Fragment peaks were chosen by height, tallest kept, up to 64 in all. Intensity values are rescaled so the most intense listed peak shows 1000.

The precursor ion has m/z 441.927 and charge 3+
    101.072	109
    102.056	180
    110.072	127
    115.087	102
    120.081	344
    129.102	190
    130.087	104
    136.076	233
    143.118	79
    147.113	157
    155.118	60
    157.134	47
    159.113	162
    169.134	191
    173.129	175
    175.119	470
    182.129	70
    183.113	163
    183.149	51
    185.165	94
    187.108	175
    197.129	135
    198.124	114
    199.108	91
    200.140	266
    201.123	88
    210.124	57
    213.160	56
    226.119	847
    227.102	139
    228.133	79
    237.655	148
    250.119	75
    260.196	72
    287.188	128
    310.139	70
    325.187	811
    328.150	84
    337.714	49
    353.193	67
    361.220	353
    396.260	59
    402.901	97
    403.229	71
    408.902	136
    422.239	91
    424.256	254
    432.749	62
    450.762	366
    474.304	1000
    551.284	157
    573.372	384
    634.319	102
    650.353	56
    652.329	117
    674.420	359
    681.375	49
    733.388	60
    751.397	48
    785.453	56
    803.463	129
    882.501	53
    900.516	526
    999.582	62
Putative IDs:
- VPQVPETVLK(cm)R (0.75)
- another sequence or form (0.25)
Peak annotations:
474.30	y_3
226.12	internal PQ
325.19	b_3
900.52	y_7
175.12	y_1
573.37	y_4
450.76	y_7++
674.42	y_5
361.22	y_2
200.14	internal QV-CO
424.26	b_4
169.13	a_2
102.06	imm E
173.13	internal TV-CO
183.11	internal TV-H2O
551.28	internal PQVPE
237.66	y_3++
227.10	internal PE
408.90	y_10+++
197.13	b_2
803.46	y_6
287.19	y_4++
652.33	internal PQVPET
198.12	internal PQ-CO
101.07	imm Q
185.17	internal VL-CO
422.24	internal PQVP
199.11	internal PE-CO
201.12	internal TV
328.15	internal PET
228.13	internal QV
310.14	internal PET-H2O
999.58	y_8
733.39	b_7-H2O
396.26	a_4
213.16	internal VL
650.35	b_6
785.45	y_6-H2O
882.50	y_7-H2O
337.71	y_5++
751.40	b_7

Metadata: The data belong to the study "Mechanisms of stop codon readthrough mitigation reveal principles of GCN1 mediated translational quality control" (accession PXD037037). Species in the dataset: Caenorhabditis elegans and Homo sapiens. Cleavage enzyme: trypsin. The measurements used Q Exactive HF as the mass spectrometer and HCD for fragmentation.